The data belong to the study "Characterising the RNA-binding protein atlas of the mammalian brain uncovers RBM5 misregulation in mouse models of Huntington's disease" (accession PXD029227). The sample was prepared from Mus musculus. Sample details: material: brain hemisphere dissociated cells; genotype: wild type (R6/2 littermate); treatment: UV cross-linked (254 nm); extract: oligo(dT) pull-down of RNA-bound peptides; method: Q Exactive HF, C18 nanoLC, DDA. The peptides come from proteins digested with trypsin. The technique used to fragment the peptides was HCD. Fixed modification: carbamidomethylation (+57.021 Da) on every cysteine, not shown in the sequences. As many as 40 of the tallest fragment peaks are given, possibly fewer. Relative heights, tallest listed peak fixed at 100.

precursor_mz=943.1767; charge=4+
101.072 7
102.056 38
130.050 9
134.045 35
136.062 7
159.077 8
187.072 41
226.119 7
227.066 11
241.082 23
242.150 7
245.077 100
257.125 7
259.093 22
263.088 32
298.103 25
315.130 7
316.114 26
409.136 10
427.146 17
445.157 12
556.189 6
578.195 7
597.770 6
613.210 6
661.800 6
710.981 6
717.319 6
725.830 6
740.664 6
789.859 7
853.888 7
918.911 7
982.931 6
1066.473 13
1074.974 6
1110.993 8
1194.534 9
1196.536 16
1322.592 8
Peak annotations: 245.077 = y2-H2O; 187.072 = int GE; 102.056 = immonium E; 134.045 = y1; 263.088 = y2; 316.114 = int GEE; 298.103 = int GEE-H2O; 241.082 = int EE-H2O; 259.093 = int EE; 1196.536 = b21-H2O^2; 1066.473 = b9; 445.157 = int GEEE; 1194.534 = b10; 159.077 = int GE-CO; 1110.993 = b19-NH3^2; 1322.592 = b11; 242.150 = int QL; 789.859 = b13^2; 853.888 = b14^2; 257.125 = int QQ; 315.130 = int QGE; 101.072 = immonium Q; 578.195 = y5; 725.830 = b12^2; 1074.974 = b18-H2O^2; 982.931 = b16^2; 661.800 = b11^2; 717.319 = b12-NH3^2; 597.770 = b10^2
Proposed peptide: AACEQLHQQQQQQQEETTAATLLLQGEEEGEED
Est. probability: 90%
Modified residues: only the fixed ones | Theoretical neutral mass: 3768.6657 Da | Mass error: +3.2 ppm | Intensity explained: 85% | Bonds covered: 10 of 32 | From protein: Transcriptional activator protein Pur-alpha (Pura, P42669) | Protein positions: 289-321 | Residues the ladder does not order: A1-Q9, T17-E28, E29-E31